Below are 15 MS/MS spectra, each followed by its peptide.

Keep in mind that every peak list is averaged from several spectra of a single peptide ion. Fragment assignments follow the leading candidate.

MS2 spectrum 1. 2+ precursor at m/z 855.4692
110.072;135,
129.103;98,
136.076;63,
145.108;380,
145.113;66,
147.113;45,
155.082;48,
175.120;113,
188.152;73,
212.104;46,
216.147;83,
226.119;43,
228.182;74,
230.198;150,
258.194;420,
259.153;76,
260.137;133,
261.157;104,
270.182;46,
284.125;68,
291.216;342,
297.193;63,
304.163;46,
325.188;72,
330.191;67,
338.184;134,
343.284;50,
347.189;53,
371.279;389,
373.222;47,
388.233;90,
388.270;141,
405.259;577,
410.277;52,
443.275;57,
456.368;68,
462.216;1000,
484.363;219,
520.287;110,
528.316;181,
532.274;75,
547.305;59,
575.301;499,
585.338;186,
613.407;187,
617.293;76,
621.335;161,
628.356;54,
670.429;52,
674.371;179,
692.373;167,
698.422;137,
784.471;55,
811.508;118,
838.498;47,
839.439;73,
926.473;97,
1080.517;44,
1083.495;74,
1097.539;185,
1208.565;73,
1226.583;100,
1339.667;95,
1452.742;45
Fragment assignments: y2 (405.259), b1 (258.194), b2 (371.279), tag ion (145.108), y1 (291.216), b3 (484.363), b4 (613.407), y9 (1097.539), y5 (692.373), y4 (621.335), a1 (230.198), y3 (520.287), y10 (1226.583), y7 (926.473), y11 (1339.667), y2-17 (388.233), y10-18 (1208.565), y6 (839.439), a3 (456.368), b6 (784.471), b5 (670.429), a2 (343.284), y12 (1452.742), y9-17 (1080.517)
Possible peptides: {"(+144.10)-LILEGNSFATDNK(+144.10)": "very high, 99%"}
Modifications: an iTRAQ 4-plex tag on the N-terminus and an iTRAQ 4-plex tag on K13; Calculated mass: 1708.9239 Da; Intensity explained: 47%; Residues the ladder does not order: none

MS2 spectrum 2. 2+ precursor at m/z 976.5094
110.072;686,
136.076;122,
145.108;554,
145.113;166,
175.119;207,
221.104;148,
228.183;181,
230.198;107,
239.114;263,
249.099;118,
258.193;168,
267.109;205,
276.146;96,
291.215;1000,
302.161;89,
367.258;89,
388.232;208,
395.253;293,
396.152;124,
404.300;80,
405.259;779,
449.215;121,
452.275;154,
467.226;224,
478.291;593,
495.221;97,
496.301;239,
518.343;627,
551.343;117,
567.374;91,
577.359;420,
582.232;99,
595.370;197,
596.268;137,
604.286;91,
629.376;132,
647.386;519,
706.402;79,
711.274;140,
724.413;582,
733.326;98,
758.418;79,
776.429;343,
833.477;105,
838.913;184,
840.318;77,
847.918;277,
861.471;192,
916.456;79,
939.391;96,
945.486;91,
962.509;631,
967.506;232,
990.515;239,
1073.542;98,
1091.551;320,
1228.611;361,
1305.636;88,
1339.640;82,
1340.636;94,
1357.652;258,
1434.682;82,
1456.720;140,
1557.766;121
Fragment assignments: y1 (291.215), y2 (405.259), imm. H (110.072), y6 (962.509), y3 (518.343), b3-18 (478.291), b5 (724.413), tag ion (145.108), y4 (647.386), b4-18 (577.359), y8 (1228.611), y5 (776.429), y7 (1091.551), b2 (395.253), y12^2+ (847.918), HT internal (239.114), y9 (1357.652), b3 (496.301), b7 (990.515), parent-18^2+ (967.506), HTVE internal (467.226), y2-17 (388.232), EH internal (267.109), b4 (595.370), b6 (861.471), y12-18^2+ (838.913), b1 (258.193), HT-18 internal (221.104), y10 (1456.720), y4-18 (629.376), EHE internal (396.152), y11 (1557.766), EH-18 internal (249.099), a1 (230.198), a6 (833.477), EHEW internal (582.232), y7-18 (1073.542), VEHE internal (495.221), y9-17 (1340.636), y6-17 (945.486), a4 (567.374), a2 (367.258), b9 (1305.636), y9-18 (1339.640), b10 (1434.682), y5-18 (758.418), b5-18 (706.402)
Possible peptides: {"(+144.10)-IHTVEHEWEELNK(+144.10)": "very high, 99%"}
Modifications: an iTRAQ 4-plex tag on the N-terminus and an iTRAQ 4-plex tag on K13; Calculated mass: 1951.0043 Da; Intensity explained: 86%; Residues the ladder does not order: none

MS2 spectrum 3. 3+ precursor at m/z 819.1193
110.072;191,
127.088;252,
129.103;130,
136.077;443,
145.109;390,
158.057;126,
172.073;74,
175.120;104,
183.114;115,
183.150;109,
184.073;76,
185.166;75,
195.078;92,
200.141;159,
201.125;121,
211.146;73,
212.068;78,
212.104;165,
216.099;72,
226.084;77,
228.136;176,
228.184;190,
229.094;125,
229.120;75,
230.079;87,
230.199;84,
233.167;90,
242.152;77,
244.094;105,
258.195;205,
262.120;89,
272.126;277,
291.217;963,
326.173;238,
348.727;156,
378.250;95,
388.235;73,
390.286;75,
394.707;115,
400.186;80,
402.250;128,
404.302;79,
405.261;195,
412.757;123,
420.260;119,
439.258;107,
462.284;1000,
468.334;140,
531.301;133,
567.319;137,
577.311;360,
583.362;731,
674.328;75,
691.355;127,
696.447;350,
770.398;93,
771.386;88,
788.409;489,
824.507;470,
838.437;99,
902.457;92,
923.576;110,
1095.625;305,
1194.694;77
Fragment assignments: y3 (462.284), y1 (291.217), b4 (583.362), y6 (788.409), b6 (824.507), tag ion (145.109), y4 (577.311), b5 (696.447), b9 (1095.625), VGD internal (272.126), PID internal (326.173), b1 (258.195), y2 (405.261), QV internal (228.136), NP internal (212.104), QV-28 internal (200.141), b3 (468.334), PIDIQ internal (567.319), y5 (691.355), ID-28 internal (201.125), y6^2+ (394.707), b7 (923.576), PI-28 internal (183.150), PIDI internal (439.258), y6-18 (770.398), y7 (902.457), FN internal (262.120), y6-17 (771.386), ND internal (230.079), a1 (230.199), QVGD internal (400.186), b10 (1194.694), IQ internal (242.152), y5-17 (674.328), ID internal (229.120), GN internal (172.073), y2-17 (388.235), PI internal (211.146)
Possible peptides: {"(+144.10)-IPIDIQVGDVVIFNPNDGNK(+144.10)": "very high, 99%"}
Modifications: an iTRAQ 4-plex tag on the N-terminus and an iTRAQ 4-plex tag on K20; Calculated mass: 2454.3362 Da; Intensity explained: 72%; Residues the ladder does not order: P2-I3, G8-D9, V11-F13

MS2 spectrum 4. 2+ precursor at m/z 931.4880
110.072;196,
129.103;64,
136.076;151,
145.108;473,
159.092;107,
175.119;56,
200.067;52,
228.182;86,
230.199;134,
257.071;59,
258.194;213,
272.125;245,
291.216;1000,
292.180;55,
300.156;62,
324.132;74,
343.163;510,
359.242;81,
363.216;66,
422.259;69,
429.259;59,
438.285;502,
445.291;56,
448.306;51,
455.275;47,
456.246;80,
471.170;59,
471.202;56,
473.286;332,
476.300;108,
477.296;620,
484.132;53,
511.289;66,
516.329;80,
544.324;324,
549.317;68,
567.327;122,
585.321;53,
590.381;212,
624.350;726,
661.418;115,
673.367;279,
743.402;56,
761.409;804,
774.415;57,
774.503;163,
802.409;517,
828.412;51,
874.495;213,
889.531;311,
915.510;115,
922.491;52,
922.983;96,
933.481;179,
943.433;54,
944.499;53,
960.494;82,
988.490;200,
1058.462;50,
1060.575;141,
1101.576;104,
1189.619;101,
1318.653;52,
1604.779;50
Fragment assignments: y1 (291.216), y5 (761.409), y4 (624.350), b6 (802.409), y2 (438.285), tag ion (145.108), b3 (473.286), b4 (544.324), b5 (673.367), y6 (874.495), b1 (258.194), b7 (988.490), imm. H (110.072), y7 (1060.575), a1 (230.199), y3 (567.327), imm. W (159.092), b8 (1101.576), y8 (1189.619), parent-17^2+ (922.983), a7 (960.494), b2 (359.242), a4 (516.329), HGE internal (324.132), y3-18 (549.317), a6 (774.415), a3 (445.291), HGEF internal (471.202), y5-18 (743.402), y9 (1318.653), parent-18^2+ (922.491), y12 (1604.779), b3-18 (455.275)
Possible peptides: {"(+144.10)-LTNAEEWIHGEFK(+144.10)": "very high, 99%"}
Modifications: an iTRAQ 4-plex tag on the N-terminus and an iTRAQ 4-plex tag on K13; Calculated mass: 1860.9614 Da; Intensity explained: 65%; Residues the ladder does not order: none

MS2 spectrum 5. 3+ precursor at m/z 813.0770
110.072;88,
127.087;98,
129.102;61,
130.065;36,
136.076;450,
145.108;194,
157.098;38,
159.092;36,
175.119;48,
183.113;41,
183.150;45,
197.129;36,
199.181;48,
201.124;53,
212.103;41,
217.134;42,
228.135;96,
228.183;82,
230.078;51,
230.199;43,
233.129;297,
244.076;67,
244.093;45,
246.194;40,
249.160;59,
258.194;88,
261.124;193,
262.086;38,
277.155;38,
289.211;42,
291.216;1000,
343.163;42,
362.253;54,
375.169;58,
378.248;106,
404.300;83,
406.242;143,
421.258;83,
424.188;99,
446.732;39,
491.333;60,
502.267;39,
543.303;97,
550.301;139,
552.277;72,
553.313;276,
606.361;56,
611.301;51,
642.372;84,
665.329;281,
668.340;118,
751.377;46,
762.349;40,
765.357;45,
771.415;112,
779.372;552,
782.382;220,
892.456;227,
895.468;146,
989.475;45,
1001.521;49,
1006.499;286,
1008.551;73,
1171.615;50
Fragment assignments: y1 (291.216), b5 (779.372), imm. Y (136.076), PY-28 internal (233.129), b7 (1006.499), b4 (665.329), y3 (553.313), b6 (892.456), y5 (782.382), tag ion (145.108), PY internal (261.124), y6 (895.468), y2 (406.242), b3 (550.301), y4 (668.340), PYY internal (424.188), NI internal (228.135), b1 (258.194), b2 (421.258), y7 (1008.551), YL-28 internal (249.160), NPY internal (375.169), DN internal (230.078), y8 (1171.615), a5 (751.377), y5-17 (765.357), b7-17 (989.475), a1 (230.199), DNI internal (343.163), NP internal (212.103), b5-17 (762.349), YL internal (277.155)
Possible peptides: {"(+144.10)-LYEDNINPYYLLNDFDK(+144.10)": "very high, 99%"}
Modifications: an iTRAQ 4-plex tag on the N-terminus and an iTRAQ 4-plex tag on K17; Calculated mass: 2436.2093 Da; Intensity explained: 75%; Residues the ladder does not order: P8-Y9

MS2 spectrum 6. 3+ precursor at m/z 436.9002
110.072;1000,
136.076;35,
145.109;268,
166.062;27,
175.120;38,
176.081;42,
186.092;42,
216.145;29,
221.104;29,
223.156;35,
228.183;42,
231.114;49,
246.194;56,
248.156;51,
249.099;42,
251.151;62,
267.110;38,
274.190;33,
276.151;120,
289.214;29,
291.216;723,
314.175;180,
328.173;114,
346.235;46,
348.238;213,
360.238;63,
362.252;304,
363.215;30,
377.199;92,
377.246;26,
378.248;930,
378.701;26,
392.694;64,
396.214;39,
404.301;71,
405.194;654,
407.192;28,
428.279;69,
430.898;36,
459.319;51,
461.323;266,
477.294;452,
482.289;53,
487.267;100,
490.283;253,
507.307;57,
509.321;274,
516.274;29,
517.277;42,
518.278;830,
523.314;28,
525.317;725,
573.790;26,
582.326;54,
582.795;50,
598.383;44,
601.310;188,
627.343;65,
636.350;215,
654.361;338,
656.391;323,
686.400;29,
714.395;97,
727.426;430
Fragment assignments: imm. H (110.072), y2 (378.248), b3 (518.278), y3 (525.317), y1 (291.216), b2 (405.194), y4 (654.361), tag ion (145.109), a3 (490.283), y4-18 (636.350), b1 (276.151), b4^2+ (328.173), a2 (377.199), b5^2+ (392.694), y2-18 (360.238), IH internal (251.151), y3-18 (507.307), a1 (248.156), y7^2+ (517.277), HE-18 internal (249.099), y5^2+ (396.214), HE internal (267.110), parent-18^3+ (430.898), IH-28 internal (223.156), y1-17 (274.190)
Possible peptides: {"(+144.10)-MEIHEFSK(+144.10)": "very high, 99%"}
Modifications: an iTRAQ 4-plex tag on the N-terminus and an iTRAQ 4-plex tag on K8; Calculated mass: 1307.6787 Da; Intensity explained: 63%; Residues the ladder does not order: none

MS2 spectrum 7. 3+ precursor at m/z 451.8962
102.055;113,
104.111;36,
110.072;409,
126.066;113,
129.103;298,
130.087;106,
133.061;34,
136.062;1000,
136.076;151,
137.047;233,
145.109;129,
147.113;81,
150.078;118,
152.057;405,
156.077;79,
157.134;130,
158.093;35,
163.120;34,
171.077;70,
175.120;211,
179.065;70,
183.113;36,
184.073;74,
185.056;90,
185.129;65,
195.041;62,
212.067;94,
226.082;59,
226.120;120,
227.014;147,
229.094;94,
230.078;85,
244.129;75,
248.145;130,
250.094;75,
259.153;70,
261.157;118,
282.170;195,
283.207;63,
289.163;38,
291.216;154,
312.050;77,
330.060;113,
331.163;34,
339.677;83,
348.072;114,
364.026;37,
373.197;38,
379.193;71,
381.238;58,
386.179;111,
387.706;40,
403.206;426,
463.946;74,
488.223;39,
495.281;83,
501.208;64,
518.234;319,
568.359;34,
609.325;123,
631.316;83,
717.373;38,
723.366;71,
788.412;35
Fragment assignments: y3 (403.206), imm. H (110.072), y4 (518.234), y1 (175.120), b1 (282.170), b3^2+ (248.145), tag ion (145.109), b4 (609.325), y3-17 (386.179), y5 (631.316), b3 (495.281), b5 (723.366), y4-17 (501.208), b2 (381.238), y2 (289.163), y1-17 (158.093)
Possible peptides: {"(+144.10)-HVNNNLDNNR": "very high, 99%"}
Modifications: an iTRAQ 4-plex tag on the N-terminus; Calculated mass: 1352.6667 Da; Intensity explained: 32%; Residues the ladder does not order: none

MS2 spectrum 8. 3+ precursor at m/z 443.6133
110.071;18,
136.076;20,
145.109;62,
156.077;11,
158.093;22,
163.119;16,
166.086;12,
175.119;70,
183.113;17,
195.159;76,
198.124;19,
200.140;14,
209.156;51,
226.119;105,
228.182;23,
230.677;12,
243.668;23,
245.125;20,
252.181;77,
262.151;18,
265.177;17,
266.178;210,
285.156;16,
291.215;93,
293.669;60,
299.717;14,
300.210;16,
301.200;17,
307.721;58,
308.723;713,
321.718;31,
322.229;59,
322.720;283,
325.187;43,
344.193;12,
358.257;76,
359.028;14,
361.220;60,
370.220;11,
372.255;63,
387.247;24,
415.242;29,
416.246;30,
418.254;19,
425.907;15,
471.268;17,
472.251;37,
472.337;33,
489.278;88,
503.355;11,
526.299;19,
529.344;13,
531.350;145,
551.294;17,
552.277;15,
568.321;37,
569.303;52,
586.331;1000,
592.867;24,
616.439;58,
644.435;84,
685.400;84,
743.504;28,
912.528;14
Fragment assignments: y5 (586.331), b3^2+ (322.720), b2^2+ (266.178), b2 (531.350), PQ internal (226.119), y4 (489.278), b3 (644.435), y6 (685.400), y1 (175.119), b4^2+ (372.255), tag ion (145.109), y3 (361.220), y5^2+ (293.669), a3 (616.439), y5-17 (569.303), b1^2+ (209.156), VPQ internal (325.187), y4-17 (472.251), y5-18 (568.321), b4 (743.504), y1-17 (158.093), y2-17 (245.125), PQ-28 internal (198.124), y2 (262.151), y4-18 (471.268), y5-17^2+ (285.156), y8 (912.528), y3-17 (344.193), a2 (503.355)
Possible peptides: {"(+144.10)-K(+144.10)NIVPQVSR": "very high, 99%"}
Modifications: an iTRAQ 4-plex tag on the N-terminus and an iTRAQ 4-plex tag on K1; Calculated mass: 1327.8180 Da; Intensity explained: 62%; Residues the ladder does not order: none

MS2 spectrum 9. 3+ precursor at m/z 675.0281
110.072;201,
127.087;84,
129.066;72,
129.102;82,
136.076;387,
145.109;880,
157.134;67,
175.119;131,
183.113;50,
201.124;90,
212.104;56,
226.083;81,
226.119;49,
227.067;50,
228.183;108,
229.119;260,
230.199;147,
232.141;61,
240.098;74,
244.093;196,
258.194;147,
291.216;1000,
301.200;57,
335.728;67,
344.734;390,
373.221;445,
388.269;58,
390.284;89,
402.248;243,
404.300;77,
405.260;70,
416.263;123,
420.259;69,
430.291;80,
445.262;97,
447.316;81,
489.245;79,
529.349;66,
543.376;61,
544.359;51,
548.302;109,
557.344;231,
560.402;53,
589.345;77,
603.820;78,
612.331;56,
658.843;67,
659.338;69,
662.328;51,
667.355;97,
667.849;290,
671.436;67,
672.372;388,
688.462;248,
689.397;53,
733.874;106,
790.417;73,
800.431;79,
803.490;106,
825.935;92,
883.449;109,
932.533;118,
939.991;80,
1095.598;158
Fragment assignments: y1 (291.216), tag ion (145.109), b2 (373.221), y4^2+ (344.734), b5 (672.372), imm. Y (136.076), y9-17^2+ (667.849), LD internal (229.119), y4 (688.462), y5^2+ (402.248), b4 (557.344), DQ internal (244.093), y7 (1095.598), a1 (230.199), b1 (258.194), a3 (416.263), y6 (932.533), y7^2+ (548.302), y13^2+ (883.449), y5 (803.490), y10^2+ (733.874), y9-18^2+ (667.355), y12^2+ (825.935), LD-28 internal (201.124), y2 (447.316), y2-17 (430.291), b6 (800.431), y8-17^2+ (603.820), y11^2+ (790.417), y4-17 (671.436), a4 (529.349), y3-17 (543.376), y8^2+ (612.331), y3 (560.402)
Possible peptides: {"(+144.10)-IDALDQQYEDQLRK(+144.10)": "very high, 99%"}
Modifications: an iTRAQ 4-plex tag on the N-terminus and an iTRAQ 4-plex tag on K14; Calculated mass: 2022.0626 Da; Intensity explained: 76%; Residues the ladder does not order: none

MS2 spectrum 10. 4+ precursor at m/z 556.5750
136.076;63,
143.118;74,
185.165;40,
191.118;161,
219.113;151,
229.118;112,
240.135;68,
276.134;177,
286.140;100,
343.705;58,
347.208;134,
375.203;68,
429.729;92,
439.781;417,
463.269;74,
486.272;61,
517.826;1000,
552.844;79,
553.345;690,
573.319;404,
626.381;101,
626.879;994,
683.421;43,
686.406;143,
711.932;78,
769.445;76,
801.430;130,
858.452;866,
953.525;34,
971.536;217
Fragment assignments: y7^2+ (517.826), y9^2+ (626.879), b7 (858.452), y8^2+ (553.345), y5^2+ (439.781), b4 (573.319), b8 (971.536), FAG internal (276.134), FA-28 internal (191.118), FA internal (219.113), b5 (686.406), b6 (801.430), LD internal (229.118), LDG internal (286.140), y11^2+ (711.932), y12^2+ (769.445), FAGV internal (375.203), y10^2+ (683.421), b8-18 (953.525)
Possible peptides: {"(+144.10)-IPSMLDGIFAGVISDK(+144.10)K(+144.10)": "very high, 99%"}
Modifications: an iTRAQ 4-plex tag on the N-terminus, an iTRAQ 4-plex tag on K16 and an iTRAQ 4-plex tag on K17; Calculated mass: 2222.2710 Da; Intensity explained: 87%; Residues the ladder does not order: I1-M4, G11-V12, I13-K17

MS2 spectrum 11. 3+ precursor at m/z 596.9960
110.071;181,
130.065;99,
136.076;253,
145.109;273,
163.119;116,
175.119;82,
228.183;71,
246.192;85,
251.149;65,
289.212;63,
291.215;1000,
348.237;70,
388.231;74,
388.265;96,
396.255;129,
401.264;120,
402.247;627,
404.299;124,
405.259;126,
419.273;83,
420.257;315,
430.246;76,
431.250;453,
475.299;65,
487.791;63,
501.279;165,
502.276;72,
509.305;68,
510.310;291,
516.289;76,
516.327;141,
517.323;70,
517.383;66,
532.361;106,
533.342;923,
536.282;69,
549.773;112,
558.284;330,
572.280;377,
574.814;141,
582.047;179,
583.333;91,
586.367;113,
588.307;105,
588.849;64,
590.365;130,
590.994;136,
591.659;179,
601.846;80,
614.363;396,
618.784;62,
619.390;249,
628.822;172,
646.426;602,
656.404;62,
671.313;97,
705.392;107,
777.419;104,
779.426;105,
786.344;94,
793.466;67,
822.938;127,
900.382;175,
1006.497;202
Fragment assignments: y1 (291.215), y3 (533.342), y2-18 (402.247), y4 (646.426), b4 (614.363), b8^2+ (572.280), y2 (420.257), tag ion (145.109), imm. Y (136.076), b7 (1006.497), imm. H (110.071), b9^2+ (628.822), b3 (501.279), parent-18^3+ (590.994), a4 (586.367), y8^2+ (588.307), b5 (777.419), y9^3+ (430.246), b3 M+1 (502.276), HL internal (251.149)
Possible peptides: {"(+144.10)-IENLYNDHLIEK(+144.10)": "very high, 99%"}
Modifications: an iTRAQ 4-plex tag on the N-terminus and an iTRAQ 4-plex tag on K12; Calculated mass: 1787.9661 Da; Intensity explained: 54%; Residues the ladder does not order: I1-N3, N6-D7

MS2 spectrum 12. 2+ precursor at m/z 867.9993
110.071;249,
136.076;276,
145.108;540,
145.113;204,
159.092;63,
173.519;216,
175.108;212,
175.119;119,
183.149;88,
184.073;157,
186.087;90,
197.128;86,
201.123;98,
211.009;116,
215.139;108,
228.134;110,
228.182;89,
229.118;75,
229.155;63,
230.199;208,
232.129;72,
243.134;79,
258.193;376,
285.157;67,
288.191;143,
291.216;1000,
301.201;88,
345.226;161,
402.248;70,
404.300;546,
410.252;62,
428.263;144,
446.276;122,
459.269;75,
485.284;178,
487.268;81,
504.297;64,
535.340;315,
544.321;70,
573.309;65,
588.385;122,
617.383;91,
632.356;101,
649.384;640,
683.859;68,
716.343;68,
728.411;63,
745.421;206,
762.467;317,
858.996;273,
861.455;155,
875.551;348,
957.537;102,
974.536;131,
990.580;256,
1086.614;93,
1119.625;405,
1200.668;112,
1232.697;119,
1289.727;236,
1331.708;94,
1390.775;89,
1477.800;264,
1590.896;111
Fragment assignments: y1 (291.216), y4 (649.384), y2 (404.300), tag ion (145.108), y8 (1119.625), b1 (258.193), y6 (875.551), y5 (762.467), y3 (535.340), parent-18^2+ (858.996), y12 (1477.800), y7 (990.580), y10 (1289.727), a1 (230.199), b6 (745.421), b4-18 (485.284), b2 (345.226), b3-18 (428.263), b3 (446.276), y9 (1232.697), b10 (1200.668), IN internal (228.134), IE-28 internal (215.139), y4-17 (632.356), DL-28 internal (201.123), b11 (1331.708), b9 (1086.614), y11 (1390.775), IE internal (243.134), DL internal (229.118)
Possible peptides: {"(+144.10)-ISTGIEDLINMLK(+144.10)": "very high, 99%"}
Modifications: an iTRAQ 4-plex tag on the N-terminus and an iTRAQ 4-plex tag on K13; Calculated mass: 1733.9841 Da; Intensity explained: 67%; Residues the ladder does not order: none

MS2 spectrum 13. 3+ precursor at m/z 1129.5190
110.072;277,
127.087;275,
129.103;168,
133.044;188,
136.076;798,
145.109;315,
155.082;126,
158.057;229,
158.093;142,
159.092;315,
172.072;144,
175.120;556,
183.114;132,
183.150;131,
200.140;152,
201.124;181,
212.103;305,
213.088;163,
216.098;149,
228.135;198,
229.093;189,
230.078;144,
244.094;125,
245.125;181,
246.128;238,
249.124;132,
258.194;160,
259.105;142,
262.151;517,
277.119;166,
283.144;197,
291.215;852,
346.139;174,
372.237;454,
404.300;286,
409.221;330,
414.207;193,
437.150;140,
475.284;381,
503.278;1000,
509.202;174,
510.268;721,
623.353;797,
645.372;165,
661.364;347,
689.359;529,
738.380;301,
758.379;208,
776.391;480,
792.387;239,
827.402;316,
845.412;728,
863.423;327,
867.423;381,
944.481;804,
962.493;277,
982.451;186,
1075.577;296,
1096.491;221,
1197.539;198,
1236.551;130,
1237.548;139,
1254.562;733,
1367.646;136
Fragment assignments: b3 (503.278), b7-18 (944.481), imm. Y (136.076), y5 (623.353), y11 (1254.562), b6-18 (845.412), y4 (510.268), y1 (175.120), b4 (689.359), y2 (262.151), b5 (776.391), b2 (372.237), y7 (867.423), a3 (475.284), a4 (661.364), y3 (409.221), b6 (863.423), imm. W (159.092), tag ion (145.109), y6 (738.380), b8 (1075.577), b7 (962.493), y9 (1096.491), b5-18 (758.379), y10 (1197.539), imm. C(cam) (133.044), y8 (982.451), y2-17 (245.125), LS internal (201.124), SSGN internal (346.139), FE internal (277.119), b1 (258.194), TN internal (216.098), GN internal (172.072), ND internal (230.078), SGN internal (259.105), y1-17 (158.093), FEC(+57.02) internal (437.150), y11-18 M+1 (1237.548), y12 (1367.646), TF internal (249.124), LS-18 internal (183.114), y11-18 (1236.551)
Possible peptides: {"(+144.10)-INMWSSVLSSGNYFEC(+57.02)LGTNDEDITFSR": "very high, 99%"}
Modifications: an iTRAQ 4-plex tag on the N-terminus and carbamidomethylation on C16; Calculated mass: 3385.5353 Da; Intensity explained: 75%; Residues the ladder does not order: S9-C16

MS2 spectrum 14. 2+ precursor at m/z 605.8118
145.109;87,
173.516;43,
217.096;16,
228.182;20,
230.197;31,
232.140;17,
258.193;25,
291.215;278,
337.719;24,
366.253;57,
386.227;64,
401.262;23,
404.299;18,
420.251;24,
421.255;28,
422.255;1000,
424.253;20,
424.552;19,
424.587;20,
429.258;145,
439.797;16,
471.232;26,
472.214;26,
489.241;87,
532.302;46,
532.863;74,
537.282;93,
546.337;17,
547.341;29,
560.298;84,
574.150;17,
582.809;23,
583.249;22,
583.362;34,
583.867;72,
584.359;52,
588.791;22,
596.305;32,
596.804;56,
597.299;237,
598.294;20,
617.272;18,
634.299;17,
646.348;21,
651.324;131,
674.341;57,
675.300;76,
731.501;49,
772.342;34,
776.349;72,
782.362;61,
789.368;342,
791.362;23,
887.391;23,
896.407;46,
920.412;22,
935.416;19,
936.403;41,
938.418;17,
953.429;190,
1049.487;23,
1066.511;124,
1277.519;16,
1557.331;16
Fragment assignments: y2 (422.255), b6 (789.368), y1 (291.215), parent-17^2+ (597.299), y7 (953.429), b3 (429.258), y4 (651.324), y3 (537.282), tag ion (145.109), b4 (560.298), y5 (782.362), b5 (674.341), parent-18^2+ (596.804), a4 (532.302), y6 (896.407), y7-17 (936.403), b6-17 (772.342), a1 (230.197), b1 (258.193), a3 (401.262), b7 (920.412), a5 (646.348), y7-18 (935.416), y4-17 (634.299)
Possible peptides: {"(+144.10)-IGNMNDMK(+144.10)": "very high, 99%"}
Modifications: an iTRAQ 4-plex tag on the N-terminus and an iTRAQ 4-plex tag on K8; Calculated mass: 1209.6089 Da; Intensity explained: 69%; Residues the ladder does not order: none

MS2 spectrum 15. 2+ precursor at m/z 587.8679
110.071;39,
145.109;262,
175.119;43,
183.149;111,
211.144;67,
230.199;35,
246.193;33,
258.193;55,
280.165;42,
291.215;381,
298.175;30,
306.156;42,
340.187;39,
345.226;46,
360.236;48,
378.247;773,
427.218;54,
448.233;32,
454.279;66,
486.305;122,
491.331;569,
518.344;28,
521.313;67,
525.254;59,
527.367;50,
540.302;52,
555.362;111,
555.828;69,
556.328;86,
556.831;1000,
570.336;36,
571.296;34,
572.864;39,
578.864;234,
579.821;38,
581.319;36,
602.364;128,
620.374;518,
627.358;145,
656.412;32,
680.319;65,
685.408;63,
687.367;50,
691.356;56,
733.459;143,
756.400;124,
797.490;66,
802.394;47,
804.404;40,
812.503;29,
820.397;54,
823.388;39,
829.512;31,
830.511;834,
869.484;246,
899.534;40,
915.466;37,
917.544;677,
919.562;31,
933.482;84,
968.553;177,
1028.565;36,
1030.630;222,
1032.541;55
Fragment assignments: y6 (830.511), y2 (378.247), y7 (917.544), y3 (491.331), y4 (620.374), y1 (291.215), tag ion (145.109), parent-18^2+ (578.864), y5 (733.459), y4-18 (602.364), b4 (555.362), PI-28 internal (183.149), PI internal (211.144), b6 (797.490), b1 (258.193), SPIE internal (427.218), PIEIS internal (540.302), a4 (527.367), y2-18 (360.236), b2 (345.226), SPI-18 internal (280.165), y7-18 (899.534), PIE internal (340.187), a1 (230.199), SPI internal (298.175), y6-18 (812.503)
Possible peptides: {"(+144.10)-ISPIEISK(+144.10)": "very high, 99%"}
Modifications: an iTRAQ 4-plex tag on the N-terminus and an iTRAQ 4-plex tag on K8; Calculated mass: 1173.7213 Da; Intensity explained: 61%; Residues the ladder does not order: none

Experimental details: Source species: Plasmodium falciparum. How were the ions fragmented? By HCD.